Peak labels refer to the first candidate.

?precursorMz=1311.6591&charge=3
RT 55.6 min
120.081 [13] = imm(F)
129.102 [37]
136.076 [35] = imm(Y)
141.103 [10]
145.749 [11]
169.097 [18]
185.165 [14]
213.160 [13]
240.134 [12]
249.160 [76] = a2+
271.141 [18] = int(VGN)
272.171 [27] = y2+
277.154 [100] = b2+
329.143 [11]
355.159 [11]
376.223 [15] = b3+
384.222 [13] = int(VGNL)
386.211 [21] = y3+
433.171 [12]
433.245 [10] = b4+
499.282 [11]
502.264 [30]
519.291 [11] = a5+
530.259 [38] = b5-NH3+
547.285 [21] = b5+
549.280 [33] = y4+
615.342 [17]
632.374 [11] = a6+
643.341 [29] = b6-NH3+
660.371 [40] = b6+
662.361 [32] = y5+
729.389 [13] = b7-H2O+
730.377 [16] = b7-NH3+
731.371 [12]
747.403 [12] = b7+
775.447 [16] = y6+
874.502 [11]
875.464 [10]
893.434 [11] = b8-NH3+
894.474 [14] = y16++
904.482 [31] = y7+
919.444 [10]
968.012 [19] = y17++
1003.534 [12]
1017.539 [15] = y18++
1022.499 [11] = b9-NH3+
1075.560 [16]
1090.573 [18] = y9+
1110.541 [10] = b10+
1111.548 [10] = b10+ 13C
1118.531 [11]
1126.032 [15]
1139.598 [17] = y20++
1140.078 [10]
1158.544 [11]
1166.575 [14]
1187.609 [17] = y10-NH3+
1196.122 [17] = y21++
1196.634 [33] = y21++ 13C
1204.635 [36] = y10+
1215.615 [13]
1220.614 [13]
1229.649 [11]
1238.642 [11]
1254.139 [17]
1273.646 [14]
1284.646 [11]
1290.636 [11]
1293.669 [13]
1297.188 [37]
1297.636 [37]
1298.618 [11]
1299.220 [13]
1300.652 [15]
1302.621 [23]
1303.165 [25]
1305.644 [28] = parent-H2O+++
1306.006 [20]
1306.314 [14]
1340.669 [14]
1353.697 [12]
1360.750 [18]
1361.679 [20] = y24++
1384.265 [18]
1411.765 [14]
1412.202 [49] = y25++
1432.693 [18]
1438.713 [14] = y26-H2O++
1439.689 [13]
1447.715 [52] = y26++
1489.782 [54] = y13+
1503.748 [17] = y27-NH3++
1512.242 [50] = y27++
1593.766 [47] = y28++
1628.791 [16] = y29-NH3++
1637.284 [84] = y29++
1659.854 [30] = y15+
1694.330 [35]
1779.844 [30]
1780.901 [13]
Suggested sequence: LYVGNLSYEATESDLEDVFKGIGEVNSVEIIYNPR
Confidence: 0.99
Molecular formula: C176H270N42O60
Calculated monoisotopic mass: 3931.9367 Da
Precursor mass error: +4.8 ppm
Share of listed intensity explained: 61%
Bonds covered: 25 of 34
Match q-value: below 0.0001
Source protein: RNP-1 like RNA-binding protein (Amuc_0967, B2UQR4)
Location: 101-135
Species: Akkermansia muciniphila

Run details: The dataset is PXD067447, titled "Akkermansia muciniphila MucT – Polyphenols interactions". Sample: Akkermansia muciniphila ATCC BAA-835. Sample details: strain: MucT (ATCC BAA-835); material: cells; medium: basal medium; treatment: vehicle control; time: 21 h. Proteins were subjected to digestion with trypsin. Spectra from Orbitrap Exploris 480, fragmentation method HCD.